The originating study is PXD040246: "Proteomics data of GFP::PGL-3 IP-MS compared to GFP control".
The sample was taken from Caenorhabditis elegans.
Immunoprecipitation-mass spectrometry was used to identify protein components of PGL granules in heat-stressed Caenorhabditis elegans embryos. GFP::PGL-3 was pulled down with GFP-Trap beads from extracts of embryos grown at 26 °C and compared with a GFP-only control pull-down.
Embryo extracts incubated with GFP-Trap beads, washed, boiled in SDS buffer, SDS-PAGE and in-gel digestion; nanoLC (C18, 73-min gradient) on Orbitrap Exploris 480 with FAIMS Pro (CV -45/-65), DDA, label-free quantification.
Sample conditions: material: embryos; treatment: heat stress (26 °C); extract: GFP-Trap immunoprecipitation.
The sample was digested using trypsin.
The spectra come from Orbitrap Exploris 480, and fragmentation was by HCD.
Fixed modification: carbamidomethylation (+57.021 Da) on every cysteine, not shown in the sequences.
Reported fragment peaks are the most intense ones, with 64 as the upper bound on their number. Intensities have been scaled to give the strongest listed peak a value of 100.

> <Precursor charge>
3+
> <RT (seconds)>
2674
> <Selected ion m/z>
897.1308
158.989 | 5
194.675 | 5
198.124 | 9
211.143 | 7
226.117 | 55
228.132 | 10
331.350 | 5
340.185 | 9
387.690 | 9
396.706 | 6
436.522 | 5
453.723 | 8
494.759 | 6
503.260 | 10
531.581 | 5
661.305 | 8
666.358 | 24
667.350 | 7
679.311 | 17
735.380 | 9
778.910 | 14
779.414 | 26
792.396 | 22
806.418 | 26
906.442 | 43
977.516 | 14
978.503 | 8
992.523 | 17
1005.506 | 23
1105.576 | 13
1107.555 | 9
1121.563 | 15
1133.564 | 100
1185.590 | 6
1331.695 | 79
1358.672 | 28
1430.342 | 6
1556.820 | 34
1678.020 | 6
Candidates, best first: {"RFNSSSINVQPQPLESVASSDVLSK": "90%"}
PTMs: none
Monoisotopic mass: 2688.3719 Da
Share of listed intensity explained: 88%
Bonds covered: 10 of 24
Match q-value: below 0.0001
Protein's organism: Caenorhabditis elegans
Ion assignments: 735.380 (y7), 806.418 (y8 +A), 992.523 (y10 +SV), 1121.563 (y11 +E), 1331.695 (y13 +PL), 666.358 (y13(2+)), 1556.820 (y15 +PQ), 778.910 (y15(2+)), 679.311 (b6), 792.396 (b7 +I), 396.706 (b7(2+)), 906.442 (b8 +N), 453.723 (b8(2+)), 1005.506 (b9 +V), 503.260 (b9(2+)), 1133.564 (b10 +Q), 1358.672 (b12 +PQ), 661.305 (b6-H2O), 977.516 (a9), 1105.576 (a10), 198.124 (int QP-CO), 211.143 (int PL), 226.117 (int QP), 228.132 (int IN), 340.185 (int PLE), 779.414 (y15(2+) 13C)